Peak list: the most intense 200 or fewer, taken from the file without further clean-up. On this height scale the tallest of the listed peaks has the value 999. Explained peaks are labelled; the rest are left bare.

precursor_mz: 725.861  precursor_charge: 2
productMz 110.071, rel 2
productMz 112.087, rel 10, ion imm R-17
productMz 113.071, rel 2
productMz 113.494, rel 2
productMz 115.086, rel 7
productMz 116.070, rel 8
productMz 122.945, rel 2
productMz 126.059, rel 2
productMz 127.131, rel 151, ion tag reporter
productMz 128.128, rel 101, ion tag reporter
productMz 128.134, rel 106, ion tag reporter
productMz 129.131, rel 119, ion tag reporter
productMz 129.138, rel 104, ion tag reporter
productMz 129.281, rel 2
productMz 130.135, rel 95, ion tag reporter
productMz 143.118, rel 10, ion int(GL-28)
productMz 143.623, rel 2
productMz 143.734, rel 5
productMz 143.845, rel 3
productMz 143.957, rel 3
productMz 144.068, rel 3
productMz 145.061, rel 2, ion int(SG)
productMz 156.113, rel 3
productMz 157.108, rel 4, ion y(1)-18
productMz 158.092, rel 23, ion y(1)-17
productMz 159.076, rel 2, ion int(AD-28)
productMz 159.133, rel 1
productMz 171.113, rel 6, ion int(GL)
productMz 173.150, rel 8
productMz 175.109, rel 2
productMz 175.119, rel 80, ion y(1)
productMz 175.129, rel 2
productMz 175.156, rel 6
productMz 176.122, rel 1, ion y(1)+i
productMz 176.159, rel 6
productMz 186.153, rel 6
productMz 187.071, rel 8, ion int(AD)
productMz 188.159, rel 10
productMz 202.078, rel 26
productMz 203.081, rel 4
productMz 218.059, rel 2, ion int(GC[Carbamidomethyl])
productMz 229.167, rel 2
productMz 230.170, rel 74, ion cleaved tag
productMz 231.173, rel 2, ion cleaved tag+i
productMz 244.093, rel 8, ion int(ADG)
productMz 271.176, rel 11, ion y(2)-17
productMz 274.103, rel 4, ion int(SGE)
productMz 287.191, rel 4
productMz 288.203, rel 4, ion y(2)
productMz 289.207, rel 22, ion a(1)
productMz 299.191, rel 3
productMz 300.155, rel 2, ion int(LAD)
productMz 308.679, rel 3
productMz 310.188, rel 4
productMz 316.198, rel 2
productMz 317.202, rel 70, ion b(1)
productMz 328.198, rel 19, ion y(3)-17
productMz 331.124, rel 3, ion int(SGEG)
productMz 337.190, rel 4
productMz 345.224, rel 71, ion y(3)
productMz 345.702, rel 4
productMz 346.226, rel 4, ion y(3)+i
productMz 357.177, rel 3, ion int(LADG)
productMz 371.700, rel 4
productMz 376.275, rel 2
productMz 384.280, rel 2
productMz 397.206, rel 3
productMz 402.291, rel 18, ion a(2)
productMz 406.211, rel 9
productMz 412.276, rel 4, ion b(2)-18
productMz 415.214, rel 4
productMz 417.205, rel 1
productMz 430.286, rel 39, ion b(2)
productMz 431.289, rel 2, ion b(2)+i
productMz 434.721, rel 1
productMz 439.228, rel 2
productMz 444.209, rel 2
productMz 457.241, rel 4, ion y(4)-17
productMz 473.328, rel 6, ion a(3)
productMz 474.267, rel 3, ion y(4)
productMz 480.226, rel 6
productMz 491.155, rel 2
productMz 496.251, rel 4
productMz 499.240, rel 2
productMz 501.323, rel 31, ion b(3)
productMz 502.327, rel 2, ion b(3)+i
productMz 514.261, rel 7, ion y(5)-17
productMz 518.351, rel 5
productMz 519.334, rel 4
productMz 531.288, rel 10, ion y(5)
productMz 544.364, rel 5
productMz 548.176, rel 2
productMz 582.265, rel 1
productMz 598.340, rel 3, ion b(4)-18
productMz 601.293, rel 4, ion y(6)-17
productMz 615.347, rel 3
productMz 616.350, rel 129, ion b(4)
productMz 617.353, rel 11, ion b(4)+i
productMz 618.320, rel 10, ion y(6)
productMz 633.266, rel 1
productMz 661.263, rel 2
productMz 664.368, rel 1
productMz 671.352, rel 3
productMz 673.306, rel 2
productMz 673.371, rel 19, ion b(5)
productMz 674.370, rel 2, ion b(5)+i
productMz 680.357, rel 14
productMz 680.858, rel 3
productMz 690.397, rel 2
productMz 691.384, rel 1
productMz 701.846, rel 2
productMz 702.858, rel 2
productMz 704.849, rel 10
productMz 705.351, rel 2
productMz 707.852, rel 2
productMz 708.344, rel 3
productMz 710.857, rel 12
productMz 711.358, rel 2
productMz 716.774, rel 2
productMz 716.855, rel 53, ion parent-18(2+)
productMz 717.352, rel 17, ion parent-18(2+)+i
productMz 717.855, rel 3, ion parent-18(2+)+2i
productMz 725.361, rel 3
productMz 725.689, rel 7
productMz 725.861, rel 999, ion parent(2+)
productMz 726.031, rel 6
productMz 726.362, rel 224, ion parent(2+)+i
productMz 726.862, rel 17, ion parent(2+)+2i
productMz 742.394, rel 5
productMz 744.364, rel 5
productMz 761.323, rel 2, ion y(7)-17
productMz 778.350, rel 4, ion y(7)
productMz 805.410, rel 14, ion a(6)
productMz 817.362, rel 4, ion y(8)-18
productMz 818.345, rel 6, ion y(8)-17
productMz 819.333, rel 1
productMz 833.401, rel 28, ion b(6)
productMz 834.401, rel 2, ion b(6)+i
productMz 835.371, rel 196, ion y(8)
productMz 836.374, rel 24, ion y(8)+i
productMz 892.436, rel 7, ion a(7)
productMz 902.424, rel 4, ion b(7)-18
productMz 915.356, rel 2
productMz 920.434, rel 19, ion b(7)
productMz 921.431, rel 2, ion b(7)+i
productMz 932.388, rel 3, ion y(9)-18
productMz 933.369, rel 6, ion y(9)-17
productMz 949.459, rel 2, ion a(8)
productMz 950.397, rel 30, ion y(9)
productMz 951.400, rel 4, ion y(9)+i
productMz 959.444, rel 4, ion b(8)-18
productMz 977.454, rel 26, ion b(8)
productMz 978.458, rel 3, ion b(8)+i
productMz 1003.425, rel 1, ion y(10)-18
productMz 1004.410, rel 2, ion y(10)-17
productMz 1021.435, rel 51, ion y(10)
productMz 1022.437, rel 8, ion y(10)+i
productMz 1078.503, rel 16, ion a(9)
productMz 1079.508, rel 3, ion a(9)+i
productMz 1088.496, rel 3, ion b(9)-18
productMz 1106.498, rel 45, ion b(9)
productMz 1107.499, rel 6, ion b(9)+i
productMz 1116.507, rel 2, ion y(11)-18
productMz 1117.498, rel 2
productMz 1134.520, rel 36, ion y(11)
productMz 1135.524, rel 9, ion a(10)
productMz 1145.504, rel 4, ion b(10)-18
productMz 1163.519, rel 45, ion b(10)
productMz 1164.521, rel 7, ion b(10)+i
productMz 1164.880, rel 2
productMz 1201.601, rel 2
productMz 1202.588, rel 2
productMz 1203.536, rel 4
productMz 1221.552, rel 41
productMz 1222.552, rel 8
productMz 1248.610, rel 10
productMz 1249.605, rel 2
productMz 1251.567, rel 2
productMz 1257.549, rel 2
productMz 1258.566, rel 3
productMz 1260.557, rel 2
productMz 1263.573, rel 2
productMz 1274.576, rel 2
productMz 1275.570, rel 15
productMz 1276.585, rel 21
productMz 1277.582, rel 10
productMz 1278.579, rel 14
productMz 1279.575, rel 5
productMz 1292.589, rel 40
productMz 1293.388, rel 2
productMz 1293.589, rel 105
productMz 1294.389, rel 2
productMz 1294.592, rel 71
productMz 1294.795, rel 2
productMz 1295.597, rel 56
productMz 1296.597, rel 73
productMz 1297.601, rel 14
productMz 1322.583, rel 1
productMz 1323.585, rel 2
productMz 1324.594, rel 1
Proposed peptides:
1. [TMT6plex]-SLADGC[Carbamidomethyl]SGEGLR 0.99
PTMs: a TMT 6/10/11-plex tag on the N-terminus and carbamidomethylation on C6 | Share of listed intensity explained: 80%

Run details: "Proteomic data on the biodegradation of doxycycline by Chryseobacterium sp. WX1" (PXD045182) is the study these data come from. Organism(s): Chryseobacterium sp. P567. The sample: strain: WX1; material: cells; time: 24 h; medium: doxycycline degradation medium. Protein cleavage by trypsin. The instrument was Orbitrap Exploris 480, and the fragmentation method was HCD.